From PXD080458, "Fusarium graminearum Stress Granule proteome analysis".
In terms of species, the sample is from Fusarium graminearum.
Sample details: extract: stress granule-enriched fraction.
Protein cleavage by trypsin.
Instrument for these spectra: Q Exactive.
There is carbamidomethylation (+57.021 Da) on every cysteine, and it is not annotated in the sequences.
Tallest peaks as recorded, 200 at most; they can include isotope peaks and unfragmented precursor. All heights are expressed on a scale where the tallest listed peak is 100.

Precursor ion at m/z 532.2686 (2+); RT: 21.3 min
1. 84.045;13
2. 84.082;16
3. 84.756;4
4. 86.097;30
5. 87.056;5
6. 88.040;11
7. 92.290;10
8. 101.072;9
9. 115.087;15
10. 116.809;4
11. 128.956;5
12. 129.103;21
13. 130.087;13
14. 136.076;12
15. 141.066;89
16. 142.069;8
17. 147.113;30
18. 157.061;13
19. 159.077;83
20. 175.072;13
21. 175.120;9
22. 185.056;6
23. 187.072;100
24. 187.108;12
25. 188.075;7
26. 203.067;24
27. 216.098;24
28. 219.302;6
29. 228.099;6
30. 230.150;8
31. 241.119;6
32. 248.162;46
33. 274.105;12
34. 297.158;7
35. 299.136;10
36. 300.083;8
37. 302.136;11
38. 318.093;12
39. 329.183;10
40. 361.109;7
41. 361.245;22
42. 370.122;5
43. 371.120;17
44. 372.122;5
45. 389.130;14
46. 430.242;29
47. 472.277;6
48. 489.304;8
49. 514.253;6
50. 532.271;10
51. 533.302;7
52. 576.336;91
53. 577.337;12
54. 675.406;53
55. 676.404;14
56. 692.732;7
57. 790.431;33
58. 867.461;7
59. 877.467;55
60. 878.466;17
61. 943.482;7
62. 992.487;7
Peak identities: 147.113 is y1 +K; 248.162 is y2 +T; 361.245 is y3 +L; 489.304 is y4 +Q; 576.336 is y5 +S; 675.406 is y6 +V; 790.431 is y7 +D; 877.467 is y8 +S; 992.487 is y9 +D; 187.072 is b2 +AD; 274.105 is b3 +S; 389.130 is b4 +D; 129.103 is y1-18; 130.087 is y1-17; 230.150 is y2-18; 472.277 is y4-17; 371.120 is b4-18; 159.077 is a2; 532.271 is prec^2+; 175.072 is int. DS-28; 185.056 is int. DS-18; 187.108 is int. VS; 203.067 is int. DS; 216.098 is int. SQ; 300.083 is int. DSD-18; 302.136 is int. SDV; 318.093 is int. DSD; 329.183 is int. SQL; 84.045 is Q-17 immonium; 84.082 is K-17 immonium; 86.097 is L/I immonium; 88.040 is D immonium; 101.072 is Q immonium; 188.075 is b2 M+1; 372.122 is b4-18 M+1; 577.337 is y5 M+1; 676.404 is y6 M+1; 878.466 is y8 M+1
Best match: ADSDVSQLTK
Confidence in the match: very strong, 99%
Modifications: none | Formula: C43H74N12O19 | Theoretical neutral mass: 1062.5193 Da | Mass error: +3.1 ppm | Explained intensity: 76% | Bond coverage: 9 of 9 | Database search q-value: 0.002